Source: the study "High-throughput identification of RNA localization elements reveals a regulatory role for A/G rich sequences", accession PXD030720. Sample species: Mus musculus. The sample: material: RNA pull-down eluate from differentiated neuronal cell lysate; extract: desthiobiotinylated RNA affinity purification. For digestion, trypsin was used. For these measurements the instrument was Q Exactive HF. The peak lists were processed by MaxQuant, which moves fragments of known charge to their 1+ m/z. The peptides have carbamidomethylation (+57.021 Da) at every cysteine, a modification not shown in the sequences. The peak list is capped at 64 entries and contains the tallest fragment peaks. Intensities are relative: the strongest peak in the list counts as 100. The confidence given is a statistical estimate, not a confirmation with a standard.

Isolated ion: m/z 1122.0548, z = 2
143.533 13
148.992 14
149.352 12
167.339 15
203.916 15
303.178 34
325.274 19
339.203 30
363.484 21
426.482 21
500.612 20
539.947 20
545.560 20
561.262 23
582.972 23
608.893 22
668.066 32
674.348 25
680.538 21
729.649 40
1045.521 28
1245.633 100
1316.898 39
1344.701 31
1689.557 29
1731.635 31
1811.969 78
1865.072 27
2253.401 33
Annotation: y2 303.178, y4 561.262, y5 674.348, y8 1045.521, y10 1245.633, y11 1344.701, int(PLQ) 339.203
Call: ESDTPLQQVSIEEILEEQR
Probability correct: 90%
Elemental formula: C94H155N25O38
Calculated mass: 2242.0965 Da
Error: -0.6 ppm
Bond coverage: 6 of 18
Protein: U6 snRNA-associated Sm-like protein LSm1 (Lsm1, Q8VC85)
Residues: 82-100
Organism: Mus musculus
Residues whose order the peaks leave open: E1-Q8, S10-I11, E12-I14, Q18-R19